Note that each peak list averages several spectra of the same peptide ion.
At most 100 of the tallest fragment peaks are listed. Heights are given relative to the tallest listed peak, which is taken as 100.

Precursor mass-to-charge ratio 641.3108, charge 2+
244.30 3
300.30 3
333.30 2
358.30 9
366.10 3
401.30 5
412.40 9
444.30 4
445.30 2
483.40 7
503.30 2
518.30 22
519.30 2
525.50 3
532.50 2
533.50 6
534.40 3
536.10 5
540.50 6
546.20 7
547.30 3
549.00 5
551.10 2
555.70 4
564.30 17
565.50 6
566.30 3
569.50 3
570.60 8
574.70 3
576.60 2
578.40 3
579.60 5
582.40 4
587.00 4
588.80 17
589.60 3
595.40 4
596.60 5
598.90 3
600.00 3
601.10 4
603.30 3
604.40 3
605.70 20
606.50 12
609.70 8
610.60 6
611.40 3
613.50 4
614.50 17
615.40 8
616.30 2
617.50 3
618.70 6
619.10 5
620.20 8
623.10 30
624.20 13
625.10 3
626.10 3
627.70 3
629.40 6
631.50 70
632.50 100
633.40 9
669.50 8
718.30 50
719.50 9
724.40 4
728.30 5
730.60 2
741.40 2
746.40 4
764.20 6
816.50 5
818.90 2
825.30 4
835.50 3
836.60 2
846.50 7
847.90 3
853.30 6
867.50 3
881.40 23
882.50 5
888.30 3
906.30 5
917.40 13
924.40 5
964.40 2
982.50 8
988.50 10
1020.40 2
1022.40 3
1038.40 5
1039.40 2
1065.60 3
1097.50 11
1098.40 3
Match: LADTYSIC(+57.02)NPK
How sure: 0.99
Competing matches: none
Chemical formula: C55H88N14O19S | Order not shown by the fragments: L1-A2, P10-K11
What each peak is:
m/z 632.50: precursor-H2O++
m/z 631.50: y5
m/z 718.30: y6
m/z 881.40: y7
m/z 518.30: y4
m/z 564.30: b5
m/z 1097.50: y9
m/z 358.30: y3
m/z 982.50: y8
m/z 1038.40: b9
m/z 924.40: b8
m/z 882.50: y7 M+1
m/z 401.30: b4
m/z 746.40: b7-H2O
m/z 1098.40: y9 M+1
m/z 519.30: y4 M+1
m/z 1039.40: b9 M+1

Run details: Sample organism: Schizosaccharomyces pombe. MS2 fragmentation method: CID. Fragment tolerance: 0.5 m/z.